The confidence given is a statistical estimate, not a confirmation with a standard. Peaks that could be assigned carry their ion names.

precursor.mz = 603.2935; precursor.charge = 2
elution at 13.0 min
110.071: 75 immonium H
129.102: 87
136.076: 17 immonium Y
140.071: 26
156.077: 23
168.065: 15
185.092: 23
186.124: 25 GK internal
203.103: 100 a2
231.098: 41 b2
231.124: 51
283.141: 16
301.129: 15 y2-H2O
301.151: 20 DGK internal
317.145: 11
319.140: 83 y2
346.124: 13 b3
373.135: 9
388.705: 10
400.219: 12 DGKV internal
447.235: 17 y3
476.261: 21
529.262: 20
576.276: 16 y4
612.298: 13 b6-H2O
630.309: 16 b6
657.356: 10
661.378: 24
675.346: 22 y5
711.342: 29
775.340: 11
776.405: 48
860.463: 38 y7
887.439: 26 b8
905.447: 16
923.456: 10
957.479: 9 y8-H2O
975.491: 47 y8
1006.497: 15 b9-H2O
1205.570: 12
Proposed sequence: TEDGKVEKHY [0.99]
Mods: none | Elemental formula: C52H80N14O19 | Precursor error: +0.0 ppm | Matched intensity: 57% | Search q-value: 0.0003 | Precursor neutral mass: 1204.572 Da

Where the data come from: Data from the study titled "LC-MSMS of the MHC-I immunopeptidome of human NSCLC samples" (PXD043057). The sample originates from Homo sapiens. Conditions of this sample: material: lung tumor tissue; clinical group: non-small cell lung carcinoma; extract: MHC class I immunoprecipitation (W6/32), eluted peptides. Keep in mind that nobody digested this sample with a protease before measuring it. Instrument = orbitrap.